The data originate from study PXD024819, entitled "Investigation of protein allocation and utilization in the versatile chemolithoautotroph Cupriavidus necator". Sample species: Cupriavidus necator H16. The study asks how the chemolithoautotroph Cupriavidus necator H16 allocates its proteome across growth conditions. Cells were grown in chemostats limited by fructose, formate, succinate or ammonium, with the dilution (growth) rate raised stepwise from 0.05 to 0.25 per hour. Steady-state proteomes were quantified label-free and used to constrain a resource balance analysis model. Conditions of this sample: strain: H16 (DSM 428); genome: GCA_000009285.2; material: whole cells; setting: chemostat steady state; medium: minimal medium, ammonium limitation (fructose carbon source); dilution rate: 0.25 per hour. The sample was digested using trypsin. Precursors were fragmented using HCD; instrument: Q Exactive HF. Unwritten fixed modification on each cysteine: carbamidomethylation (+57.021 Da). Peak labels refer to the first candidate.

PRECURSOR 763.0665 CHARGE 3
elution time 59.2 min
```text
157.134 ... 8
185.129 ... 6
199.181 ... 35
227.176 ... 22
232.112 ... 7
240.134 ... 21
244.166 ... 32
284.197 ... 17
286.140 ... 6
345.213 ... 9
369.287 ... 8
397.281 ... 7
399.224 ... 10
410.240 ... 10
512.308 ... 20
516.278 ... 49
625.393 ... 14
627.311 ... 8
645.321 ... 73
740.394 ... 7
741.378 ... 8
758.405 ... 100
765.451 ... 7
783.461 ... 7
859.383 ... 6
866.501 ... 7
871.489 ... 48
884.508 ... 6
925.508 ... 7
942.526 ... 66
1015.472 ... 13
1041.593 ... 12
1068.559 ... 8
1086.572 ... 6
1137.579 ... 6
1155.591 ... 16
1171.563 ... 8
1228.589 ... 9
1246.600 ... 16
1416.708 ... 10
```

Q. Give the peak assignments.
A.
244.166: y2 +PK
345.213: y3 +T
516.278: y5 +GN
645.321: y6 +E
758.405: y7 +L
871.489: y8 +I
942.526: y9 +A
1041.593: y10 +V
227.176: b2 +II
284.197: b3 +G
397.281: b4 +I
512.308: b5 +D
625.393: b6 +L
783.461: b8 +GT
884.508: b9 +T
1086.572: b11 +N[Deamidated]S
1246.600: b12 +C
1416.708: b14 +VA
627.311: y6-H2O
740.394: y7-H2O
741.378: y7-NH3
925.508: y9-NH3
765.451: b8-H2O
866.501: b9-H2O
1068.559: b11-H2O
1228.589: b12-H2O
199.181: a2
369.287: a4
157.134: int(AI-CO)
185.129: int(AI)
286.140: int(GID)
399.224: int(IGID)

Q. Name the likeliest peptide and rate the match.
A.
  IIGIDLGTTN[Deamidated]SCVAILEGNTPK, probability 0.95